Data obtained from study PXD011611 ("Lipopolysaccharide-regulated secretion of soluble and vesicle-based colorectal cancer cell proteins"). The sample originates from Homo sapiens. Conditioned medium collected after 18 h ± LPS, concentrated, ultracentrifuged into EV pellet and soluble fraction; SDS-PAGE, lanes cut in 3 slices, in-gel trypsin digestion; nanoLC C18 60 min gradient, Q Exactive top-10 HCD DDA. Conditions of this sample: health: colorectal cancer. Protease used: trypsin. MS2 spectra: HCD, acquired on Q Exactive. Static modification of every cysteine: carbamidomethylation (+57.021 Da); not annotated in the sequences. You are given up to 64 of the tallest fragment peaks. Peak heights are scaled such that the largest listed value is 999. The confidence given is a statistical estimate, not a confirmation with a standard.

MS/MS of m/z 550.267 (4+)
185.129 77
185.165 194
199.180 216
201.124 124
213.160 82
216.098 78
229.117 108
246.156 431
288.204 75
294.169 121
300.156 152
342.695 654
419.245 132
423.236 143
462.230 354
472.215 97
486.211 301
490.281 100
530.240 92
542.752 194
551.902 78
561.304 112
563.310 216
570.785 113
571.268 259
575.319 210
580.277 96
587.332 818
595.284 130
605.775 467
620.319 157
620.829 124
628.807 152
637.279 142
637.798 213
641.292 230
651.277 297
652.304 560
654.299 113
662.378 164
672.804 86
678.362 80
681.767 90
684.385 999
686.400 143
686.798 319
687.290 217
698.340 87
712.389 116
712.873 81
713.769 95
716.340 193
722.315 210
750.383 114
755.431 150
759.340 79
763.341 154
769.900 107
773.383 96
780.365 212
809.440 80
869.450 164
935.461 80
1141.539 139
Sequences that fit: {"ARPHSDFCLGCAAAPPAPFR": "99%"}
Modifications: only the fixed ones; Formula: C96H144N30O26S2; Monoisotopic mass: 2197.0309 Da; Explained intensity: 38%; Backbone bonds with an ion: 10 of 19; Species: Homo sapiens; Measured neutral mass: 2197.039 Da
Marked peaks:
185.129 77 ?
185.165 194 ?
199.180 216 ?
201.124 124 ?
213.160 82 ?
216.098 78 ?
229.117 108 ?
246.156 431 ?
288.204 75 ?
294.169 121 y5(2+)
300.156 152 ?
342.695 654 y6(2+)
419.245 132 y3
423.236 143 ?
462.230 354 ?
472.215 97 ?
486.211 301 b8(2+)
490.281 100 y4
530.240 92 ?
542.752 194 b9(2+)
551.902 78 ?
561.304 112 ?
563.310 216 ?
570.785 113 ?
571.268 259 b10(2+)
575.319 210 ?
580.277 96 ?
587.332 818 y5
595.284 130 ?
605.775 467 ?
620.319 157 ?
620.829 124 ?
628.807 152 ?
637.279 142 ?
637.798 213 ?
641.292 230 ?
651.277 297 b11(2+)
652.304 560 ?
654.299 113 ?
662.378 164 ?
672.804 86 ?
678.362 80 ?
681.767 90 ?
684.385 999 y6
686.400 143 ?
686.798 319 b12(2+)
687.290 217 ?
698.340 87 ?
712.389 116 ?
712.873 81 ?
713.769 95 ?
716.340 193 ?
722.315 210 b13(2+)
750.383 114 ?
755.431 150 y7
759.340 79 ?
763.341 154 ?
769.900 107 ?
773.383 96 ?
780.365 212 ?
809.440 80 y8-NH3
869.450 164 ?
935.461 80 ?
1141.539 139 b10